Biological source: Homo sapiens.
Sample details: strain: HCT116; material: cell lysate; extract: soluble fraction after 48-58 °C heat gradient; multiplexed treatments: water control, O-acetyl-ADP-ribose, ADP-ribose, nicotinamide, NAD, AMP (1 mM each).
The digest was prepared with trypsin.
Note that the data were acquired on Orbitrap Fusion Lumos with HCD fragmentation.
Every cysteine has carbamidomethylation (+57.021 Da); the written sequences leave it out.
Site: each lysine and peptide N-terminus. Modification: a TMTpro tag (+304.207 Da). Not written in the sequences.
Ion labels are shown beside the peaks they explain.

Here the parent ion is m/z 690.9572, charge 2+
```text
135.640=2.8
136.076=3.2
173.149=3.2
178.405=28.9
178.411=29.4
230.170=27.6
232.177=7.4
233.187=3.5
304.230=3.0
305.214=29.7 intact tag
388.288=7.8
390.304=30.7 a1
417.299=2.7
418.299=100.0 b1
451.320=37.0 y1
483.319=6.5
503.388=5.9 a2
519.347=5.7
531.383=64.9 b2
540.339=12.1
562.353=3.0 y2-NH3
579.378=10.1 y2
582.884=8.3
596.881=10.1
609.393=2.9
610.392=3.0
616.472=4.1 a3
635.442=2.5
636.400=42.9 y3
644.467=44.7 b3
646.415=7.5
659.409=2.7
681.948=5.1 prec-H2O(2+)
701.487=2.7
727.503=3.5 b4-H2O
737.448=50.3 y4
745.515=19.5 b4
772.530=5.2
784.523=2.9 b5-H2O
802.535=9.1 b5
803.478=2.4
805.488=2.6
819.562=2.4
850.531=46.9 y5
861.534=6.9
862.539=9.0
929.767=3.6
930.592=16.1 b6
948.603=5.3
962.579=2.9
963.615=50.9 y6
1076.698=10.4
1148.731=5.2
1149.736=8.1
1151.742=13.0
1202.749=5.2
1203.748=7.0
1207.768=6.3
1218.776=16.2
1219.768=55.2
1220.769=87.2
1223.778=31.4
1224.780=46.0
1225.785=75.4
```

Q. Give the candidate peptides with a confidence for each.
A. IILTGQK
P(correct): 0.99

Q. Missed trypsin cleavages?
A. The peptide contains none.

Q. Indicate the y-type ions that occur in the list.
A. y1, y2, y3, y4, y5 and y6.